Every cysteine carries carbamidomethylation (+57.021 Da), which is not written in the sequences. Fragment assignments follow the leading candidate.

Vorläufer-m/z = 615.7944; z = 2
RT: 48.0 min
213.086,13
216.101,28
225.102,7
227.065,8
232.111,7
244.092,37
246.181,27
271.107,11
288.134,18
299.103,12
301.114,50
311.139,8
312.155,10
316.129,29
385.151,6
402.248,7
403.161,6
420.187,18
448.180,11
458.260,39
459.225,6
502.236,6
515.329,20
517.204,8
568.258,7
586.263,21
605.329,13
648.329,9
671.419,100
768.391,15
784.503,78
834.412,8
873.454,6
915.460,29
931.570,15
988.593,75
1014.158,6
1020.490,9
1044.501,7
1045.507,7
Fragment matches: 246.18 [y_2]; 458.26 [y_4]; 605.33 [y_5]; 768.39 [y_6]; 915.46 [y_7]; 1044.50 [y_8]; 316.13 [b_2]; 288.13 [a_2]; 312.16 [internal PDV]; 459.23 [internal FPDV]; 1045.51 [y_8 iso1]
Putative peptide: WEFYFPDVK, 99%
Modifications: none
Mass error: -1.2 ppm
Matched intensity: 25%
Bond coverage: 6 of 8
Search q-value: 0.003
Protein match: SURF1-like protein (CTHT_0013070, G0S1C1)
Protein positions: 246-254
Taxon: Chaetomium thermophilum
Precursor neutral mass: 1229.574 Da
Residues whose order the peaks leave open: P6-D7, V8-K9

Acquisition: The sample was sourced from Thermochaetoides thermophila. Sample conditions: material: purified mitochondrial complex I. Proteins were subjected to digestion with trypsin. MS/MS on Orbitrap Fusion Lumos, fragmentation by HCD.